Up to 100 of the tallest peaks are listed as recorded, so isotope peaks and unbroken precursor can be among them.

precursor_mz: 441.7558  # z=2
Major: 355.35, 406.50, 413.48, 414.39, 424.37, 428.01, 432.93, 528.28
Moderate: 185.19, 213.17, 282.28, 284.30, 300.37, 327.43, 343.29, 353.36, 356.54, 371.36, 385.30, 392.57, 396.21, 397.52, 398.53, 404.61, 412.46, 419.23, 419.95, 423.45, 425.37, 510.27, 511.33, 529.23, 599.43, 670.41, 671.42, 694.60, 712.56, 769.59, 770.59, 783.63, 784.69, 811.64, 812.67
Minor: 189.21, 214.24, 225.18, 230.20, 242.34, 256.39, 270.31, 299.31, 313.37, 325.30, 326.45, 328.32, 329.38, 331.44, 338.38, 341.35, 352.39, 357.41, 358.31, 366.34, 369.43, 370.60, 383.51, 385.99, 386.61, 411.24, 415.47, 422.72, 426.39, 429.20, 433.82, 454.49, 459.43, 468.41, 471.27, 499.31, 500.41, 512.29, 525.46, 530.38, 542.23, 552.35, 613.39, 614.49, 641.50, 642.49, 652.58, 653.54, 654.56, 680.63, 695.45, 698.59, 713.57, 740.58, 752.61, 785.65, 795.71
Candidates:
  LGLTE[+14.0157]AHK (85%)
Modifications: methylation on E5
Elemental formula: C39H67N11O12
Precursor error: -0.0 ppm
Bonds covered: 5 of 7
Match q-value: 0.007
Protein match: Phostensin (PPP1R18, Q6NYC8)
Position in protein: 233-240
Order not shown by the fragments: A6-K8
Fragment annotation:
355.35,y3
300.37,y5++
712.56,y6
769.59,y7
385.30,b4
528.28,b5
694.60,y6-H2O
752.61,y7-NH3
432.93,p-H2O++
356.54,y3 isotope
529.23,b5 isotope
713.57,y6 isotope
770.59,y7 isotope

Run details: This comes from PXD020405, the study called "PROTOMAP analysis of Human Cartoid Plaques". Sampled organism(s): Homo sapiens. Recorded for this sample: material: carotid atherosclerotic plaque tissue; clinical group: carotid atherosclerosis; method: SDS-PAGE in-gel tryptic digest, label-free LC-MS/MS; fraction: gel band 8. Protease: trypsin. Precursors were fragmented using CID. Fragment m/z values are accurate only to about 0.5.